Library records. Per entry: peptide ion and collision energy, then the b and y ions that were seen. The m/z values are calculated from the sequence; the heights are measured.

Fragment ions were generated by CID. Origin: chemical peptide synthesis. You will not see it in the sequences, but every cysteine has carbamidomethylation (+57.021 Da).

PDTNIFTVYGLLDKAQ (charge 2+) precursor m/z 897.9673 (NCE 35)
314.135 / 120 <b3>
346.208 / 40 <y3>
428.178 / 160 <b4>
461.235 / 80 <y4>
541.262 / 400 <b5>
574.320 / 140 <y5>
627.840 / 30 <y11^2+>
684.382 / 80 <y12^2+>
687.404 / 70 <y6>
688.330 / 310 <b6>
741.404 / 70 <y13^2+>
744.425 / 370 <y7>
789.378 / 150 <b7>
791.927 / 30 <y14^2+>
824.933 / 999 <b15^2+>
849.441 / 260 <y15^2+>
907.488 / 190 <y8>
1006.557 / 130 <y9>
1051.510 / 170 <b9>
1107.604 / 300 <y10>
1108.531 / 320 <b10>
1221.615 / 100 <b11>
1254.673 / 500 <y11>
1334.699 / 60 <b12>
1367.757 / 40 <y12>
1449.726 / 140 <b13>
1481.800 / 30 <y13>
1582.848 / 20 <y14>
1648.858 / 90 <b15>

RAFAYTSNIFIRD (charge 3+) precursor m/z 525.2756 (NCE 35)
275.653 / 22 <y4^2+>
290.146 / 166 <y2>
332.195 / 55 <y5^2+>
355.685 / 100 <b6^2+>
389.216 / 22 <y6^2+>
399.201 / 22 <b7^2+>
403.230 / 244 <y3>
432.732 / 33 <y7^2+>
446.251 / 55 <b4>
456.222 / 111 <b8^2+>
483.256 / 33 <y8^2+>
512.764 / 611 <b9^2+>
550.298 / 999 <y4>
564.788 / 11 <y9^2+>
586.298 / 189 <b10^2+>
609.314 / 89 <b5>
642.840 / 144 <b11^2+>
663.382 / 111 <y5>
710.362 / 78 <b6>
720.891 / 555 <b12^2+>
777.425 / 67 <y6>
797.394 / 33 <b7>
864.457 / 22 <y7>
911.437 / 189 <b8>
1024.521 / 22 <b9>

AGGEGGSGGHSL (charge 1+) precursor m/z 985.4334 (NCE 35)
356.193 / 60 <y3>
413.214 / 30 <y4>
470.236 / 90 <y5>
557.268 / 70 <y6>
614.289 / 90 <y7>
630.248 / 20 <b9>
671.311 / 370 <y8>
767.307 / 999 <b10>
800.353 / 70 <y9>
854.339 / 859 <b11>
857.375 / 300 <y10>
914.396 / 70 <y11>

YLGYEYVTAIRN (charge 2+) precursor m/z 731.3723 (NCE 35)
277.155 / 100 <b2>
289.162 / 170 <y2>
334.176 / 90 <b3>
402.246 / 160 <y3>
473.283 / 230 <y4>
497.239 / 70 <b4>
574.331 / 559 <y5>
593.299 / 20 <y10^2+>
626.282 / 150 <b5>
649.841 / 30 <y11^2+>
665.346 / 999 <b11^2+>
673.399 / 300 <y6>
789.345 / 120 <b6>
836.462 / 440 <y7>
888.414 / 260 <b7>
965.505 / 400 <y8>
989.461 / 80 <b8>
1060.499 / 110 <b9>
1128.568 / 90 <y9>
1173.583 / 230 <b10>
1185.590 / 559 <y10>
1329.684 / 30 <b11>

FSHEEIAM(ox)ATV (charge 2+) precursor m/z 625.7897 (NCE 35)
219.134 / 80 <y2>
290.171 / 40 <y3>
372.167 / 10 <b3>
437.206 / 40 <y4>
481.208 / 50 <b8^2+>
501.209 / 20 <b4>
508.244 / 110 <y5>
516.726 / 150 <b9^2+>
567.250 / 999 <b10^2+>
743.336 / 170 <b6>
814.373 / 110 <b7>
961.408 / 160 <b8>
1032.446 / 180 <b9>
1133.493 / 20 <b10>

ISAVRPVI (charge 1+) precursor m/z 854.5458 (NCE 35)
272.160 / 30 <b3>
328.223 / 60 <y3>
371.229 / 60 <b4>
484.324 / 30 <y4>
527.330 / 829 <b5>
583.393 / 30 <y5>
624.383 / 20 <b6>
654.430 / 50 <y6>
723.451 / 240 <b7>
741.462 / 999 <y7>

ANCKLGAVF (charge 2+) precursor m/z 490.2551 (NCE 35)
166.086 / 410 <y1>
186.087 / 150 <b2>
265.155 / 340 <y2>
336.192 / 30 <y3>
346.118 / 200 <b3>
358.181 / 50 <b7^2+>
397.715 / 170 <y7^2+>
407.716 / 999 <b8^2+>
454.737 / 310 <y8^2+>
474.213 / 190 <b4>
506.297 / 90 <y5>
587.297 / 200 <b5>
634.392 / 320 <y6>
644.318 / 80 <b6>
715.356 / 500 <b7>
794.423 / 599 <y7>
814.424 / 969 <b8>

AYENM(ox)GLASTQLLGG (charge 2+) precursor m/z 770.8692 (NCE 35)
235.108 / 35 <b2>
246.145 / 35 <y3>
359.229 / 70 <y4>
364.150 / 70 <b3>
478.193 / 70 <b4>
487.287 / 105 <y5>
588.335 / 210 <y6>
625.229 / 281 <b5>
675.367 / 736 <y7>
682.250 / 175 <b6>
746.404 / 999 <y8>
795.334 / 736 <b7>
859.488 / 35 <y9>
866.371 / 894 <b8>
916.510 / 245 <y10>
953.403 / 175 <b9>
1054.451 / 123 <b10>
1063.545 / 70 <y11>
1177.588 / 210 <y12>
1182.510 / 210 <b11>
1295.594 / 351 <b12>

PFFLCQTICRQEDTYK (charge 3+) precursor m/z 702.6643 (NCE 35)
245.128 / 50 <b2>
392.197 / 50 <b3>
411.224 / 60 <y3>
505.281 / 20 <b4>
526.251 / 10 <y4>
550.245 / 20 <y8^2+>
606.788 / 10 <y9^2+>
657.311 / 30 <y10^2+>
665.312 / 30 <b5>
721.341 / 40 <y11^2+>
793.370 / 20 <b6>
801.356 / 210 <y12^2+>
848.385 / 100 <b13^2+>
857.898 / 260 <y13^2+>
898.908 / 20 <b14^2+>
931.432 / 999 <y14^2+>
1004.966 / 220 <y15^2+>
1451.692 / 20 <b11>